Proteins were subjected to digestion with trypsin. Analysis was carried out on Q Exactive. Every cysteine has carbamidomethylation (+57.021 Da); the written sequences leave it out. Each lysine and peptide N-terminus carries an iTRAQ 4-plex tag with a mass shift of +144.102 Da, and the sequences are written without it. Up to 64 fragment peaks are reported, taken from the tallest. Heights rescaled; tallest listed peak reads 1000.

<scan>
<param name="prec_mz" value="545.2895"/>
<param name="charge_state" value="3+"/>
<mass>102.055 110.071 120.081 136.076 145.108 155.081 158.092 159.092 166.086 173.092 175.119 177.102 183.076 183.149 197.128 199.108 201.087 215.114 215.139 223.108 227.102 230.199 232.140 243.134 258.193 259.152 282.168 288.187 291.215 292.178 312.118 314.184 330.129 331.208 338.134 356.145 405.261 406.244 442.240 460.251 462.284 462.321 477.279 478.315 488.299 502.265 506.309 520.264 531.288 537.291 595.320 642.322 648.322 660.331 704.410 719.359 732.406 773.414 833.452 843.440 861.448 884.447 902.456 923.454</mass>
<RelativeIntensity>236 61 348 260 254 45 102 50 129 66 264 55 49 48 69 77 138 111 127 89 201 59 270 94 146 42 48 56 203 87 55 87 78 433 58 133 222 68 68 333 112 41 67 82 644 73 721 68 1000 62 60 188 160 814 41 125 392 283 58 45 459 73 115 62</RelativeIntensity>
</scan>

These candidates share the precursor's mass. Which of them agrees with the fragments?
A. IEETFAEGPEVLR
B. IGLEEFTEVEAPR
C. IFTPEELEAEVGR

The answer is C, IFTPEELEAEVGR. Matching b and y ions: 2 for A, 4 for B and 13 for C.

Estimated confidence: 99%
Annotation: {"175.119": "y1 +R", "232.140": "y2 +G", "331.208": "y3 +V", "460.251": "y4 +E", "531.288": "y5 +A", "660.331": "y6 +E", "773.414": "y7 +L", "902.456": "y8 +E", "258.193": "b1 +I", "405.261": "b2 +F", "506.309": "b3 +T", "732.406": "b5 +PE", "861.448": "b6 +E", "158.092": "y1-NH3", "215.114": "y2-NH3", "314.184": "y3-NH3", "442.240": "y4-H2O", "642.322": "y6-H2O", "884.447": "y8-H2O", "488.299": "b3-H2O", "843.440": "b6-H2O", "230.199": "a1", "478.315": "a3", "704.410": "a5", "833.452": "a6", "173.092": "int(EA-CO)", "183.076": "int(EA-H2O)", "199.108": "int(TP)", "201.087": "int(EA)", "215.139": "int(EL-CO)", "227.102": "int(PE)", "243.134": "int(EL)", "312.118": "int(EAE-H2O)", "330.129": "int(EAE)", "338.134": "int(PEE-H2O)", "356.145": "int(PEE)", "102.055": "imm. E", "120.081": "imm. F", "145.108": "whole tag"}